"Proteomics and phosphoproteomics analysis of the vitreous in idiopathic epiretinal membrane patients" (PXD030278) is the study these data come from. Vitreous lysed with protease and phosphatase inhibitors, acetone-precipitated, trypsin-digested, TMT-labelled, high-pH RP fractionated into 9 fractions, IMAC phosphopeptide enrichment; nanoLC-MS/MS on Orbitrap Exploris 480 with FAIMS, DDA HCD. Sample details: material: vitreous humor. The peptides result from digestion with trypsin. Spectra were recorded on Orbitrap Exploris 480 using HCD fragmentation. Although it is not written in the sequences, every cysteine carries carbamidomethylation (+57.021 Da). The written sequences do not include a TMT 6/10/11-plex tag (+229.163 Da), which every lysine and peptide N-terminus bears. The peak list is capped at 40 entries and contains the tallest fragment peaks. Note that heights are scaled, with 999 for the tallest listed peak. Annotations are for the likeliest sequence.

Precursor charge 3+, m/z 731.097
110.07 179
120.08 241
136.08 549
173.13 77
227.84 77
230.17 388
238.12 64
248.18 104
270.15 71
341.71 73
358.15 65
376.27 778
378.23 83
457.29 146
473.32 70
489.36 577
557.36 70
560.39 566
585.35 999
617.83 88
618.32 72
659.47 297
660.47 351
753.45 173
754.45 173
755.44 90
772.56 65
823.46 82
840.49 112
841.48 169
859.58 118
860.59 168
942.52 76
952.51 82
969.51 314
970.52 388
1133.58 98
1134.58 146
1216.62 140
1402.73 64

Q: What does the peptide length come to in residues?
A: It has 16 residues.

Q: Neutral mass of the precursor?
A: Mass (neutral) 2190.269 Da, computed as (m/z − 1.00728) × 3.

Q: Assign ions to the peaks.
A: y1 = 376.27; y2 = 489.36; y3 = 560.39; y4 = 659.47; y5 = 772.56; y6 = 859.58; y12++ = 755.44; b2 = 457.29; b3 = 585.35; b5 = 753.45; b6 = 840.49; b7 = 969.51; b6-NH3 = 823.46; b7-NH3 = 952.51; b9-NH3 = 1216.62; b11-NH3 = 1402.73; a3 = 557.36; immonium Y = 136.08; cleaved tag = 230.17

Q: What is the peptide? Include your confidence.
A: NLQPASEYTVSLVAIK, 0.99

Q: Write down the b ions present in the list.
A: b2, b3, b5, b6 and b7.